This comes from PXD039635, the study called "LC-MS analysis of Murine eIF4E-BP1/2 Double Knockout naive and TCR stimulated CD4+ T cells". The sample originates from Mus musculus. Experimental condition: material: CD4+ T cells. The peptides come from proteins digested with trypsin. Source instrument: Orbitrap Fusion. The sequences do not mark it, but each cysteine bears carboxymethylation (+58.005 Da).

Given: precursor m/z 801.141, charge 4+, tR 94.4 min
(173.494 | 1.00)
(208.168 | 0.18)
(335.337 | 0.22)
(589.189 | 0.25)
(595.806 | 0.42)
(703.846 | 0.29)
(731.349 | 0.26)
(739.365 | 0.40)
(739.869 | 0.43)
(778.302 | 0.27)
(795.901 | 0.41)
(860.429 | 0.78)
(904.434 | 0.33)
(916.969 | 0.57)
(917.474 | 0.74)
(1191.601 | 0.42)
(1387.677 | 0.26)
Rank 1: DQAQEDAQVAAEILEIADTPSGDKTSLETR
Conf.: 60%
Other contenders: anything else [40%]
Measured neutral mass: 3200.535 Da
Fragment matches: y11(2+) = 595.806, y13(2+) = 703.846, y14(2+) = 739.365, y15(2+) = 795.901, y16(2+) = 860.429, y17(2+) = 916.969, y14(2+) M+1 = 739.869, y17(2+) M+1 = 917.474